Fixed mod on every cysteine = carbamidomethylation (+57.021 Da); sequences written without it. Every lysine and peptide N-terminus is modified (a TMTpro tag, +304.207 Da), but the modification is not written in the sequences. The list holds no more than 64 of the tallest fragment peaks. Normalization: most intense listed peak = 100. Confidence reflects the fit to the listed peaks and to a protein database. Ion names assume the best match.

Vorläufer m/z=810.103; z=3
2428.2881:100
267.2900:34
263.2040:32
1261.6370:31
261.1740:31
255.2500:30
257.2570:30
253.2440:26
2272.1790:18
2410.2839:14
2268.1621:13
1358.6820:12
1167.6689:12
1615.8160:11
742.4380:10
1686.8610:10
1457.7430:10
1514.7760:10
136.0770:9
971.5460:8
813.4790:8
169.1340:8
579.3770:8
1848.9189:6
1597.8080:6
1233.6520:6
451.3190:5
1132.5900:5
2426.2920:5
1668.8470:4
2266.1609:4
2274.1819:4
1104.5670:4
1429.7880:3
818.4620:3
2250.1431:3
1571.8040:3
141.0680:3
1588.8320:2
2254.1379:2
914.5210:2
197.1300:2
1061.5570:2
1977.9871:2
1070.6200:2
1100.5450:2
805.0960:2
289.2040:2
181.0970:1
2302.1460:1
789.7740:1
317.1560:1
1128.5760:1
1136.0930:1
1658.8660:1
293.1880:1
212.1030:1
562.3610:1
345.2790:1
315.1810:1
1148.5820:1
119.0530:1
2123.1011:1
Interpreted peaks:
- y1, 451.32
- y2, 579.38
- y3, 742.44
- y4, 813.48
- y5, 914.52
- y6, 971.55
- y7, 1070.62
- y8, 1167.67
- b4, 818.46
- b6, 1061.56
- b7, 1132.59
- b8, 1261.64
- b9, 1358.68
- b10, 1457.74
- b11, 1514.78
- b12, 1615.82
- b13, 1686.86
- b15, 1977.99
- y2-NH3, 562.36
- b12-H2O, 1597.81
- b13-H2O, 1668.85
- a13, 1658.87
- p, 2428.29
- Y immonium, 136.08
Possible sequences:
1) LREDENAEPVGTAYQK, 0.99
Calculated monoisotopic mass: 2427.2891 Da; Intensity explained: 47%; Backbone bonds with an ion: 11 of 15; Observed mass: 2427.287 Da

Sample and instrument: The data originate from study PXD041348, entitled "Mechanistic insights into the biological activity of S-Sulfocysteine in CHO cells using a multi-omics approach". The biological material was derived from Cricetulus griseus. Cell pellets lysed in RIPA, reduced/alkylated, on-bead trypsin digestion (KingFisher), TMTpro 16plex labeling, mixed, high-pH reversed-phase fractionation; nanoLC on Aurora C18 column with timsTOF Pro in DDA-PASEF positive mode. Experimental condition: run type: fraction series; strain: CHO-K1 GS; material: cells; extract: tryptic peptides, high pH reversed-phase fraction; fraction: fraction 2. The protease here was trypsin. Note that the instrument was timsTOF Pro.